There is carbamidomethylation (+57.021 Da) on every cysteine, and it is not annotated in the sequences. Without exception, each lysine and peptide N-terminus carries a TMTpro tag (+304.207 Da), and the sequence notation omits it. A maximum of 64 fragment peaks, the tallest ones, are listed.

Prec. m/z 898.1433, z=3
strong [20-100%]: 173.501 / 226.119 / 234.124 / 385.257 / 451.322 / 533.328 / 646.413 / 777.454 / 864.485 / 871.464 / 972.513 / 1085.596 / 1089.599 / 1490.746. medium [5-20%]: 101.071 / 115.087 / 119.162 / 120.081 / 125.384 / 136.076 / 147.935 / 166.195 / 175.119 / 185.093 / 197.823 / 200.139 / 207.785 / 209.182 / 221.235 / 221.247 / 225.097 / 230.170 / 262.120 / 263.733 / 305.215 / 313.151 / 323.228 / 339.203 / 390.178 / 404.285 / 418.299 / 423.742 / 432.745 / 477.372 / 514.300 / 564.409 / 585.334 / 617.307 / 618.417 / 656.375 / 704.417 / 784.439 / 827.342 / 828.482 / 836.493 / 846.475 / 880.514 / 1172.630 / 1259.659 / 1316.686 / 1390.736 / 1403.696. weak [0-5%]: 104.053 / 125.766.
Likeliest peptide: LDIMSPQLSSGSSLTSQAAEPLR (prob. 99%)
Mods: only the fixed ones
Chemical formula: C108[13C]7H195N29[15N]2O40S
Error: +0.3 ppm
Bond coverage: 19 of 22
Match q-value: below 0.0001
Protein match: Thyroid hormone receptor interactor 11 (Trip11, B2RY51)
Location: 1306-1328
Assignments:
| m/z | ion |
|---|---|
| 101.071 | Q immonium |
| 104.053 | M immonium |
| 175.119 | y1 |
| 185.093 | internal SP |
| 226.119 | internal PQ |
| 305.215 | cleaved tag |
| 313.151 | internal SPQ |
| 339.203 | internal PQL |
| 385.257 | y3 |
| 418.299 | b1 |
| 514.300 | y4 |
| 533.328 | b2 |
| 585.334 | y5 |
| 618.417 | a3 |
| 646.413 | b3 |
| 656.375 | y6 |
| 777.454 | b4 |
| 784.439 | y7 |
| 836.493 | a5 |
| 846.475 | b5-H2O |
| 864.485 | b5 |
| 871.464 | y8 |
| 972.513 | y9 |
| 1085.596 | y10 |
| 1089.599 | b7 |
| 1172.630 | y11 |
| 1259.659 | y12 |
| 1316.686 | y13 |
| 1490.746 | y15 |

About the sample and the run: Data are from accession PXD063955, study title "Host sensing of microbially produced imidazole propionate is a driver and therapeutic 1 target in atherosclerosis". Biological source: Mus musculus. Proteins were digested with trypsin. The fragmentation method was HCD, and the measurements were made on Orbitrap Fusion.